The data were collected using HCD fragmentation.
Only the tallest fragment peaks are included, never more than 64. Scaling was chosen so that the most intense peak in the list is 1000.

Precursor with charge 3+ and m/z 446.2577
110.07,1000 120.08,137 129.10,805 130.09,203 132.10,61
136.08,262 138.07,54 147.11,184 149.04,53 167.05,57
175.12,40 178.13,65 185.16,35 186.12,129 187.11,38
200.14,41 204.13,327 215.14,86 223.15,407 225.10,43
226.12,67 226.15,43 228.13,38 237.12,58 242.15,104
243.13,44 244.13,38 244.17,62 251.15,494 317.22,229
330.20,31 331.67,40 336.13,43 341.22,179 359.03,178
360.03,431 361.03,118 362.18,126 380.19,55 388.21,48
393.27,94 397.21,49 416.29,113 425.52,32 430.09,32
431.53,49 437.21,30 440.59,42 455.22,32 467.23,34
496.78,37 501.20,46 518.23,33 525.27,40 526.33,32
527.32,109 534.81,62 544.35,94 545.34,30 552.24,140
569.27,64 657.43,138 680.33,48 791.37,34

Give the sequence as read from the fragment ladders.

The precursor at m/z 446.2577 with charge 3+ has a neutral mass of 1335.751 Da.

For the y series, read from the C-terminus and start from water plus a proton (19.018):
y1 147.11: +128.09 = K
y2 204.13: +57.02 = G
y3 317.22: +113.09 = L/I
y4 416.29: +99.07 = V
y5 544.35: +128.06 = Q
y6 657.43: +113.08 = L/I
Difference between MH+ and the last y ion: 679.33 = residues not identified by this step

b series, reading in from the N-terminus, initial value a proton (1.007):
b2 251.15: +250.14 = perhaps H + L/I (order unknown)
b3 380.19: +129.04 = E
b4 437.21: +57.02 = G
b5 552.24: +115.03 = maybe D
b6 680.33: +128.09 = K

Combined: (250.14 Da)EG(115.03 Da)KLQVLGK. These steps give only the mass of each gap. L is written for L/I.

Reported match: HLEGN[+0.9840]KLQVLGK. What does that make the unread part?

HL accounts for the 250.14 gap (calc. 250.143).
N[+0.9840] accounts for the 115.03 gap (calc. 115.027).
The whole peptide comes to 1335.751 Da, against 1335.751 measured.

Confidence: confident
Marked peaks:
* 110.07 = imm. H
* 129.10 = y1-H2O
* 130.09 = y1-NH3
* 147.11 = y1
* 186.12 = y2-H2O
* 187.11 = y2-NH3
* 200.14 = internal QV-CO
* 204.13 = y2
* 215.14 = internal LE-CO
* 223.15 = a2
* 228.13 = internal QV
* 242.15 = internal LQ
* 243.13 = internal LE
* 244.13 = internal N[+0.9840]K
* 251.15 = b2
* 317.22 = y3
* 331.67 = b6-H2O++
* 341.22 = internal LQV
* 362.18 = b3-H2O
* 380.19 = b3
* 388.21 = b7-H2O++
* 393.27 = y7++
* 397.21 = b7++
* 416.29 = y4
* 437.21 = b4
* 527.32 = y5-NH3
* 534.81 = y10-H2O++
* 544.35 = y5
* 552.24 = b5
* 657.43 = y6
* 680.33 = b6